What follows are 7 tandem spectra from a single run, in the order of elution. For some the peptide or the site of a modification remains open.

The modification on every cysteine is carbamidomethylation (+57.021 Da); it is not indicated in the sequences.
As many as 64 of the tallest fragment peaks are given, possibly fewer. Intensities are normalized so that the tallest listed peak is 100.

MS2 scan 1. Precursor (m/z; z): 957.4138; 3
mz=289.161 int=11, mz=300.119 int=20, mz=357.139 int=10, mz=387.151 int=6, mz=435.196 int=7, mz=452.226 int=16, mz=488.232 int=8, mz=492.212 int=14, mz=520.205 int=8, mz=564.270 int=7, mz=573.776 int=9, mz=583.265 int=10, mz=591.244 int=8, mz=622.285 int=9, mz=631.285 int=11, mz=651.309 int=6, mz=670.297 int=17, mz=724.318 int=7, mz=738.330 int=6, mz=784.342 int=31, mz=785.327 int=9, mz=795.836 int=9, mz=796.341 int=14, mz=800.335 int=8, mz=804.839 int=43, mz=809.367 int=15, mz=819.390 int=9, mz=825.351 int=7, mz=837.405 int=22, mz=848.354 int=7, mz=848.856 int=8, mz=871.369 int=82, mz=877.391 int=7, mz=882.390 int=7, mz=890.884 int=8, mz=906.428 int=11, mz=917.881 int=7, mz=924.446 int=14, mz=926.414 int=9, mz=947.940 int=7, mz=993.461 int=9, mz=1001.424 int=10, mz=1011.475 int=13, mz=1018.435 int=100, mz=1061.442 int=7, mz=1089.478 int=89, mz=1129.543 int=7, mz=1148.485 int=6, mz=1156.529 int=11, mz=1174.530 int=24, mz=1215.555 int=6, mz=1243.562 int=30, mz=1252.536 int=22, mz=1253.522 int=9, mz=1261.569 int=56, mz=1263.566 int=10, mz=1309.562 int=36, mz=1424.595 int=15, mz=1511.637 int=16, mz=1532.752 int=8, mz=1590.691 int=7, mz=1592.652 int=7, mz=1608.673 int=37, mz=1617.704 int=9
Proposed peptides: {"LPSEHSSVSSYSPSDGYAFSNSMYNR via the M+1 peak": 0.99}
Mods: none
Chemical formula: C123H177N33O45S
Bond coverage: 20 of 25
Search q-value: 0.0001
Measured neutral mass: 2869.220 Da (M+1 peak)
Peaks accounted for: 289.161 (y_2), 452.226 (y_3), 583.265 (y_4), 670.297 (y_5), 784.342 (y_6), 871.369 (y_7), 1018.435 (y_8), 1089.478 (y_9), 1252.536 (y_10), 1309.562 (y_11), 1424.595 (y_12), 1511.637 (y_13), 1608.673 (y_14), 804.839 (y_14++), 848.354 (y_15++), 564.270 (b_5), 651.309 (b_6), 738.330 (b_7), 837.405 (b_8), 924.446 (b_9), 1011.475 (b_10), 1174.530 (b_11), 1261.569 (b_12), 631.285 (b_12++), 1617.704 (b_16), 809.367 (b_16++), 890.884 (b_17++), 926.414 (b_18++), 435.196 (y_3-NH3), 1001.424 (y_8-NH3), 1590.691 (y_14-H2O), 795.836 (y_14-H2O++), 796.341 (y_14-NH3++), 819.390 (b_8-H2O), 906.428 (b_9-H2O), 993.461 (b_10-H2O), 1156.529 (b_11-H2O), 1243.562 (b_12-H2O), 622.285 (b_12-H2O++), 800.335 (b_16-H2O++), 300.119 (int(PSD)), 357.139 (int(PSDG)), 387.151 (int(SPSD)), 520.205 (int(PSDGY)), 591.244 (int(PSDGYA)), 848.856 (y_15++ 13C)

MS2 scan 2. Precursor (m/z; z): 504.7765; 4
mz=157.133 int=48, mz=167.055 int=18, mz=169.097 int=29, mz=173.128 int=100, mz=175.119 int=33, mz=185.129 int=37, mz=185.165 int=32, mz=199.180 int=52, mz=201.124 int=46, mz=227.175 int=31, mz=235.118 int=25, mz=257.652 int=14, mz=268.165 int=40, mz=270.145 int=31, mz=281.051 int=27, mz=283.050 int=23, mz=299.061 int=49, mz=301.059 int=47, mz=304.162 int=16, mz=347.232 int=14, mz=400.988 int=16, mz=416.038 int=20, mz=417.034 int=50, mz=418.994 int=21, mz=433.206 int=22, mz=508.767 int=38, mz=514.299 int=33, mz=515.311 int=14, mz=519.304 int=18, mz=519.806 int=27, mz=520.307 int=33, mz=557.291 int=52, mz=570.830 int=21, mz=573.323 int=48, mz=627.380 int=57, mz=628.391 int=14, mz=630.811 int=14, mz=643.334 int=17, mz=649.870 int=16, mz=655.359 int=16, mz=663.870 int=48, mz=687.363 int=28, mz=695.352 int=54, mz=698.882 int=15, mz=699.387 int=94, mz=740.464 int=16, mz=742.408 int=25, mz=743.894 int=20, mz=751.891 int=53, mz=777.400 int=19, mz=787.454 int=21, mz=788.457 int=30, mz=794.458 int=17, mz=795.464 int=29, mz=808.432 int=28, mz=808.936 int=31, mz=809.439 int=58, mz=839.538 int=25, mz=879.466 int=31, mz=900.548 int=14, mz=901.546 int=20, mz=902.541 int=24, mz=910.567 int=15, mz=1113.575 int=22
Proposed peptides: {"LSSLIILM(diox)PHHVEPLER": 0.90}
Mods: dioxidation on M8
Chemical formula: C90H150N24O26S
Bond coverage: 11 of 16
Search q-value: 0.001
Measured neutral mass: 2015.077 Da
Peaks accounted for: 175.119 (y_1), 304.162 (y_2), 514.299 (y_4), 257.652 (y_4++), 643.334 (y_5), 742.408 (y_6), 879.466 (y_7), 508.767 (y_8++), 1113.575 (y_9), 557.291 (y_9++), 695.352 (y_11++), 808.432 (y_13++), 201.124 (b_2), 751.891 (b_13++), 270.145 (b_3-H2O), 173.128 (a_2), 808.936 (y_13++ 13C), 809.439 (y_13++ 13C2)

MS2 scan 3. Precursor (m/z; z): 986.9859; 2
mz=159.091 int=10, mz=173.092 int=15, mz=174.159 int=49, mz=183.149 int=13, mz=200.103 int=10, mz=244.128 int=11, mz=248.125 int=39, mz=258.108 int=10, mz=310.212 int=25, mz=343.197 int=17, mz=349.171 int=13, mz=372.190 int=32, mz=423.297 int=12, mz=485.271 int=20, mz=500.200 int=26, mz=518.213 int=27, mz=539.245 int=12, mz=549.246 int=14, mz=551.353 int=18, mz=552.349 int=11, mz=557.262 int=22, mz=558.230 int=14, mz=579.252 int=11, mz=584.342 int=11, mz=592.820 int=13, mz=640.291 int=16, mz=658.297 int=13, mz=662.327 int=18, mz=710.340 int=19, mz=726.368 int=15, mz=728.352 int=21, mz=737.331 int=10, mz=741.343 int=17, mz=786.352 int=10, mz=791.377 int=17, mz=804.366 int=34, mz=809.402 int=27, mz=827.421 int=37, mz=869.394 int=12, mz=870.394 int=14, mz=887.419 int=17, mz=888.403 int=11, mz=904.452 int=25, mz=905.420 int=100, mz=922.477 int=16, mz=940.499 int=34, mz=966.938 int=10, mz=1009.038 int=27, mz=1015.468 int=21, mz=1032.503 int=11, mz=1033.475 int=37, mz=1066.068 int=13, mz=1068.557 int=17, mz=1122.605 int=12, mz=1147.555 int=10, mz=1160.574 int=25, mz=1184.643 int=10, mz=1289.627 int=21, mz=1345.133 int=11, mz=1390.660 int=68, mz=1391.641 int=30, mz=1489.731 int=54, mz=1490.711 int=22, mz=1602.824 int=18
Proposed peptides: {"EATDTPIVIQPASATETTQ": 0.99}
Mods: none
Chemical formula: C83H137N21O34
Bond coverage: 9 of 18
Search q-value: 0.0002
Measured neutral mass: 1971.957 Da
Peaks accounted for: 248.125 (y_2), 349.171 (y_3), 579.252 (y_5), 737.331 (y_7), 905.420 (y_9), 1033.475 (y_10), 518.213 (b_5), 728.352 (b_7), 827.421 (b_8), 940.499 (b_9), 1068.557 (b_10), 887.419 (y_9-H2O), 888.403 (y_9-NH3), 1015.468 (y_10-H2O), 500.200 (b_5-H2O), 710.340 (b_7-H2O), 809.402 (b_8-H2O), 922.477 (b_9-H2O), 173.092 (a_2), 310.212 (int(PIV)), 423.297 (int(PIVI)), 551.353 (int(PIVIQ))

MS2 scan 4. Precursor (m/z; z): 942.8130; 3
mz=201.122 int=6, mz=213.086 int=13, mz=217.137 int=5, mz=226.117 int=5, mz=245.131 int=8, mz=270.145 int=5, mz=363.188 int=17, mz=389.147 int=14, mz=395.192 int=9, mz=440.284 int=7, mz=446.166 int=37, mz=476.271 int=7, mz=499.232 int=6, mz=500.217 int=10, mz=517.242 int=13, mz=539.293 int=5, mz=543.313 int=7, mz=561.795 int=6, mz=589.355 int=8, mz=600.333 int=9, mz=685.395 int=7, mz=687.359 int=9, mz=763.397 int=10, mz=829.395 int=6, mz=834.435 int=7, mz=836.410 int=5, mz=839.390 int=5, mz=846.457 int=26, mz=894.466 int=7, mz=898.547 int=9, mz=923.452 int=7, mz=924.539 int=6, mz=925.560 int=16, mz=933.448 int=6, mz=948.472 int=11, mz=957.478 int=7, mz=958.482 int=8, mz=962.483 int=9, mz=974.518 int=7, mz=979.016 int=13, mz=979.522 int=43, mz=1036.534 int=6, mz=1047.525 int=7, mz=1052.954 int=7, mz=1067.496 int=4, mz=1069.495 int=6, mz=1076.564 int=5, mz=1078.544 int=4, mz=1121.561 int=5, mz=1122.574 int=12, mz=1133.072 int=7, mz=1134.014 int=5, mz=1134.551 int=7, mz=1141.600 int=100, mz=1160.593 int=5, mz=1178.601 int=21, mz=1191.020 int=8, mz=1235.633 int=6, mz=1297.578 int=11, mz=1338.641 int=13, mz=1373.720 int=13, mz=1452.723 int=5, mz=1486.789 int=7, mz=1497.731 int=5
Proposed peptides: {"LMILIHEEPPAELCGFQGAELLSEK via the M+2 peak": 0.90}
Mods: only the fixed ones
Chemical formula: C126H202N30O39S2
Bond coverage: 11 of 24
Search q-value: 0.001
Measured neutral mass: 2825.417 Da (M+2 peak)
Peaks accounted for: 363.188 (y_3), 476.271 (y_4), 589.355 (y_5), 846.457 (y_8), 974.518 (y_9), 1178.601 (y_11), 1338.641 (y_12), 923.452 (y_17++), 245.131 (b_2), 979.522 (b_8), 1076.564 (b_9), 1373.720 (b_12), 687.359 (b_12++), 1486.789 (b_13), 957.478 (y_9-NH3), 1160.593 (y_11-H2O), 217.137 (a_2), 395.192 (int(EPPA)), 958.482 (y_9-NH3 13C)

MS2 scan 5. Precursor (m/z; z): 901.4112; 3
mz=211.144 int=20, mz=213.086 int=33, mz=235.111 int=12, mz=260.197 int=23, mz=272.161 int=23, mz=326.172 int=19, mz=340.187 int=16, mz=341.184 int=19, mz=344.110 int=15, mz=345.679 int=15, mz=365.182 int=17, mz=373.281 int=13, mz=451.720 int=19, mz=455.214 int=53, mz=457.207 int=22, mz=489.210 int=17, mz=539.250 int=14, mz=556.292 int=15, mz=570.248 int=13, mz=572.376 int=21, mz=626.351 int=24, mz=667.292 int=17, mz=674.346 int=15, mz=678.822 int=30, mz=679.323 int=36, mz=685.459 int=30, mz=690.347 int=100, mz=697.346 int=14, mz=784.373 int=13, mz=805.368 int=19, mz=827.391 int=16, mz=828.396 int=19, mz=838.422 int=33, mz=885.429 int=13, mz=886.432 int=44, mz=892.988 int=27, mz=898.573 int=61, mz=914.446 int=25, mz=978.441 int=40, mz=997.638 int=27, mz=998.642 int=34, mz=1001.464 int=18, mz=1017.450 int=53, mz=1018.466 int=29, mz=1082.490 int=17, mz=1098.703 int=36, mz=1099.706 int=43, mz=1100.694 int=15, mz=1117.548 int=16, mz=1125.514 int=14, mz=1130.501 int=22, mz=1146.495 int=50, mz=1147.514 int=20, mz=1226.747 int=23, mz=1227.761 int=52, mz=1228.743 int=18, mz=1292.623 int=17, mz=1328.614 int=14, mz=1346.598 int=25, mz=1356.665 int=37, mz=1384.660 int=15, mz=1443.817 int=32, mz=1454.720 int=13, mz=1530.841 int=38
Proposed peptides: {"VW(diox)GNVGTVEWADPIEDPDPEVM(ox)AK": 0.30}
Measured neutral mass: 2701.212 Da
Peaks accounted for: 365.182 (y_3), 690.347 (y_6), 345.679 (y_6++), 805.368 (y_7), 451.720 (y_8++), 1017.450 (y_9), 1146.495 (y_10), 678.822 (y_12++), 489.210 (b_4), 1346.598 (b_12), 626.351 (y_6-CH4SO), 1082.490 (y_10-CH4SO), 827.391 (b_8-H2O), 828.396 (b_8-NH3), 1328.614 (b_12-H2O), 326.172 (int(DPI)), 340.187 (int(PIE)), 455.214 (int(DPIE)), 667.292 (int(PIEDPD)), 679.323 (y_12++ 13C)

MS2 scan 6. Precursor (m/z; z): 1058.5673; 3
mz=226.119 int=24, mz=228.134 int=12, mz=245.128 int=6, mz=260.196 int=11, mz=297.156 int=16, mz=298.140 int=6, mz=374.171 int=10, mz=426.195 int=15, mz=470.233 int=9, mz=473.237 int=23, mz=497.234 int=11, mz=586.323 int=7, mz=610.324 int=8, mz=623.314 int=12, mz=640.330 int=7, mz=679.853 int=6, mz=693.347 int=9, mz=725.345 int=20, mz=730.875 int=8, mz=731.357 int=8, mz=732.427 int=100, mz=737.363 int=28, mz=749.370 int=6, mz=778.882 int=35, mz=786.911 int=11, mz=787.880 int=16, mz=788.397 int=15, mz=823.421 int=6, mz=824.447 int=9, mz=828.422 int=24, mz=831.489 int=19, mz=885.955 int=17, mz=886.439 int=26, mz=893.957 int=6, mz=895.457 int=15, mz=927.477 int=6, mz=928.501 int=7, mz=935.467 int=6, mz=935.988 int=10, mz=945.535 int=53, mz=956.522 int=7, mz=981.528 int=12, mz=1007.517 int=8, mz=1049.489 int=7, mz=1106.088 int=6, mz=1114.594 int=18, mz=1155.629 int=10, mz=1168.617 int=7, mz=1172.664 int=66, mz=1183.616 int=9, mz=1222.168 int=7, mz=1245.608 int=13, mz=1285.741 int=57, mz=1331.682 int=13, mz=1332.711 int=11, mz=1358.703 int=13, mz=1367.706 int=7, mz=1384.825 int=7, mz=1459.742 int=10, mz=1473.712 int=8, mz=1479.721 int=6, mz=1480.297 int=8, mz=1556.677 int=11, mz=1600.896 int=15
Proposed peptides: {"TLPQAEALDKTYQIDTVINLNVPFEVIK via the M+1 peak": 0.80, "TLPQAEALDKTYQ(deam)IDTVINLNVPFEVIK": 0.05}
Measured neutral mass: 3172.680 Da (M+1 peak)
Peaks accounted for (best match): 260.196 (y_2), 732.427 (y_6), 831.489 (y_7), 945.535 (y_8), 1172.664 (y_10), 1285.741 (y_11), 1384.825 (y_12), 1600.896 (y_14), 640.330 (b_6), 824.447 (b_8), 1168.617 (b_11), 1331.682 (b_12), 1459.742 (b_13), 786.911 (b_14++), 1114.594 (b_20++), 928.501 (y_8-NH3), 1155.629 (y_10-NH3), 693.347 (b_7-H2O), 885.955 (b_16-H2O++), 886.439 (b_16-NH3++), 1106.088 (b_20-NH3++), 226.119 (int(PQ)), 228.134 (int(IN)), 245.128 (int(PF)), 297.156 (int(PQA)), 374.171 (int(PFE)), 426.195 (int(PQAE)), 473.237 (int(VPFE)), 497.234 (int(PQAEA)), 586.323 (int(PFEVI))

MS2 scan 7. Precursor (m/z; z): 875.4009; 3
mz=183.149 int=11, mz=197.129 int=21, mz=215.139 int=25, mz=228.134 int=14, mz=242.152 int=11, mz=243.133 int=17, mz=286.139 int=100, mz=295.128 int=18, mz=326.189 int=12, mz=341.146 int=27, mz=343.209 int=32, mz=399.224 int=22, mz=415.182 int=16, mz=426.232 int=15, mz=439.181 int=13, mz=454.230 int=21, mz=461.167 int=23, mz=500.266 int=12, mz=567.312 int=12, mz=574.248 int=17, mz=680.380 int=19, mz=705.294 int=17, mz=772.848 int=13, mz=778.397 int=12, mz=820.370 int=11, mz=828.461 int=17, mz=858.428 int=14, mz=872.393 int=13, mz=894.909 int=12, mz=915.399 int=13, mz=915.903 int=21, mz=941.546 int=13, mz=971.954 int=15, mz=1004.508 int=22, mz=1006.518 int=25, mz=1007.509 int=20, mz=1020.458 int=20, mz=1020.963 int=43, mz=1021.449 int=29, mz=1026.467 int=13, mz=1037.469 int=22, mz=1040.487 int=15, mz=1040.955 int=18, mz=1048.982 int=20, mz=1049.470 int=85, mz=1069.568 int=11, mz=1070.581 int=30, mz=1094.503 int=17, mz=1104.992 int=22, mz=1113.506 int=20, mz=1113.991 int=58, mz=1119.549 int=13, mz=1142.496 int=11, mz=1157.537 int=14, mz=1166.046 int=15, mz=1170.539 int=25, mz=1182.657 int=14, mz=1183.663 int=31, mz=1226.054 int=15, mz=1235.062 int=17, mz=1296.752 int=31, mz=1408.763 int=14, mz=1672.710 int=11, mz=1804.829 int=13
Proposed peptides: {"GVEIEGPLSAETNWDIAHMISGFE with a sodium ion in place of a proton (+21.982 Da) (unlocalised)": 0.40}
Measured neutral mass: 2623.181 Da
Peaks accounted for: 295.128 (y_2), 439.181 (y_4), 820.370 (y_7), 915.399 (y_16++), 1020.458 (y_18++), 1048.982 (y_19++), 1113.506 (y_20++), 286.139 (b_3), 399.224 (b_4), 1804.829 (b_17), 1104.992 (y_20-NH3++), 1226.054 (y_22-NH3++), 915.903 (y_16++ 13C), 1020.963 (y_18++ 13C)

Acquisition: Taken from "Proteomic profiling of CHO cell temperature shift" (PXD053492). The sample originates from Cricetulus griseus. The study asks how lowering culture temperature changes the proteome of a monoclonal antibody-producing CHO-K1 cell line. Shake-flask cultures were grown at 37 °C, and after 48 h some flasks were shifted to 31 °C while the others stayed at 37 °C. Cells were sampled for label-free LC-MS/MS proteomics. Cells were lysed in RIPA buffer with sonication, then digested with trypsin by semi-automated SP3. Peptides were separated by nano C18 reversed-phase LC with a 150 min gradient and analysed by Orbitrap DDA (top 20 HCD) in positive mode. Experimental condition: strain: CHO-K1 (monoclonal antibody producing); material: cells; medium: SFM-II; treatment: 37 °C (no shift). Protease for the digest: trypsin. Spectra were recorded on Orbitrap Eclipse using HCD fragmentation.